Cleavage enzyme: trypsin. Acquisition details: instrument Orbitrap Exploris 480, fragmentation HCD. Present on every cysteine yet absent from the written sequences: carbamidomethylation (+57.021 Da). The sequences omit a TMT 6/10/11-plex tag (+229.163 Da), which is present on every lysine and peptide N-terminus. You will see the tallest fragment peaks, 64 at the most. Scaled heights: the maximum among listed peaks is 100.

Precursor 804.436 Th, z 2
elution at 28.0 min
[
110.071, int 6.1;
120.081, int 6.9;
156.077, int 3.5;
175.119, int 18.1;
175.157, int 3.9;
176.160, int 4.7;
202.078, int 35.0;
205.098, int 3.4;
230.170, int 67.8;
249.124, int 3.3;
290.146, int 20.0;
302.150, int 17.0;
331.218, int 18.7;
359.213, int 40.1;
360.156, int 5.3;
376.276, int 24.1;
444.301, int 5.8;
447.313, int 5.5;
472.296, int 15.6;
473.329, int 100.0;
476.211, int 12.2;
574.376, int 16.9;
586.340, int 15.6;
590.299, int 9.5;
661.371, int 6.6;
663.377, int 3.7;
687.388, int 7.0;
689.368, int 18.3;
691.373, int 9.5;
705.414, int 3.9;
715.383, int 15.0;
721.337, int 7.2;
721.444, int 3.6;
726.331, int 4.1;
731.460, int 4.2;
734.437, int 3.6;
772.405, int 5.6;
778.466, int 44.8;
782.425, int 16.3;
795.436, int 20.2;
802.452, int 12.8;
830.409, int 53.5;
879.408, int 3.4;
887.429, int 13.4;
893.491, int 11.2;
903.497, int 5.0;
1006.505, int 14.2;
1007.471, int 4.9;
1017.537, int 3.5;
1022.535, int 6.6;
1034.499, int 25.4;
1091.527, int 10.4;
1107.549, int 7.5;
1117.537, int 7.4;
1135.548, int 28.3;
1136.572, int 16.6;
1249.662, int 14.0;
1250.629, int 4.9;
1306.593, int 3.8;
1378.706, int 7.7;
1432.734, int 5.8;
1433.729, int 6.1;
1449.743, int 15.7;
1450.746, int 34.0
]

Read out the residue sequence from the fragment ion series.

The neutral mass of the precursor (m/z 804.436, 2+) is 1606.857 Da.

y series, reading in from the C-terminus, initial value water plus a proton (19.018):
y1 376.276: +357.258 = K(+229.16)
y2 473.329: +97.053 = P
y3 574.376: +101.047 = T
y4 721.444: +147.068 = F
y5 778.466: +57.022 = G
y6 893.491: +115.025 = D
y7 1022.535: +129.044 = E
y8 1136.572: +114.037 = N
y9 1249.662: +113.090 = L/I
From the last y ion to the intact peptide (MH+): 358.20 = E with the terminal +229.16

b series from the N-terminal end, starting value H+ (1.007):
b1 359.213: +358.206 = E with the terminal +229.16
b2 472.296: +113.083 = L/I
b3 586.340: +114.044 = N
b4 715.383: +129.043 = E
b5 830.409: +115.026 = D
b6 887.429: +57.020 = G
b7 1034.499: +147.070 = F
b8 1135.548: +101.049 = T
From the final b ion to the full peptide (MH+, water subtracted): 454.31 = a gap, perhaps K(+229.16) + P

Result: ELNEDGFTPK, 1606.861 Da (calculated). Telling L from I takes more than these masses.

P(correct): 99%
Ions assigned: imm. F 120.081, int GF 205.098, tag ion 230.170, int FT 249.124, a1 331.218, b1 359.213, y1 376.276, a2 444.301, b2 472.296, y2 473.329, y3 574.376, b3 586.340, a4 687.388, b4 715.383, y4 721.444, y5 778.466, parent-18^2+ 795.436, b5 830.409, b6 887.429, y6 893.491, a7 1006.505, y7 1022.535, b7 1034.499, a8 1107.549, b8-18 1117.537, b8 1135.548, y8 1136.572, y9 1249.662